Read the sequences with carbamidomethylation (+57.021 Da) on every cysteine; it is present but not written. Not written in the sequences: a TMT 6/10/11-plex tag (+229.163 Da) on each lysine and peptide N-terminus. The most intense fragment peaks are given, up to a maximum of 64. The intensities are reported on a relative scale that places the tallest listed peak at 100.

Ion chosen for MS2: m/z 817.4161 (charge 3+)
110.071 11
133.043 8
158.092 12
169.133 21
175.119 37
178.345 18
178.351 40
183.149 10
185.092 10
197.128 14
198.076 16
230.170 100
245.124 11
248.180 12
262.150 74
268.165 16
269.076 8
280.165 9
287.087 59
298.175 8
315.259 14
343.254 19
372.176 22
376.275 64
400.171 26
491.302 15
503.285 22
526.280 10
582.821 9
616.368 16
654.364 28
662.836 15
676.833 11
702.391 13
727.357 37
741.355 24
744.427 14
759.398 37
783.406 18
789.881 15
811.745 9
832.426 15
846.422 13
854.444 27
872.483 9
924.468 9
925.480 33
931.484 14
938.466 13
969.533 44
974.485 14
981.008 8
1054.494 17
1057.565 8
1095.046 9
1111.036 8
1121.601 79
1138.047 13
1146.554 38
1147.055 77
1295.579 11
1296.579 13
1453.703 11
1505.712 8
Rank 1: LCLQQGQLCEPLPSLAESR + a sodium ion in place of a proton (+21.982 Da) (site open) [90%]
Precursor neutral mass: 2449.226 Da
Ion assignments:
175.119 → y1 +R
262.150 → y2 +S
759.398 → y7
969.533 → y9 +PL
789.881 → y14++
974.485 → y17++ +LQQ
1054.494 → y18++ +C
343.254 → b1 +L
503.285 → b2 +C
616.368 → b3 +L
744.427 → b4 +Q
872.483 → b5 +Q
1057.565 → b7 +GQ
158.092 → y1-NH3
245.124 → y2-NH3
315.259 → a1
811.745 → p-NH3+++
280.165 → int LPS-H2O
298.175 → int LPS
133.043 → imm C(cam)
230.170 → tag ion

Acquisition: The study covers Homo sapiens and Mus musculus. Conditions of this sample: material: patient-derived xenograft tumor; clinical group: ER-positive breast cancer; fraction: 05. The protease here was trypsin. Measured on LTQ Orbitrap (HCD).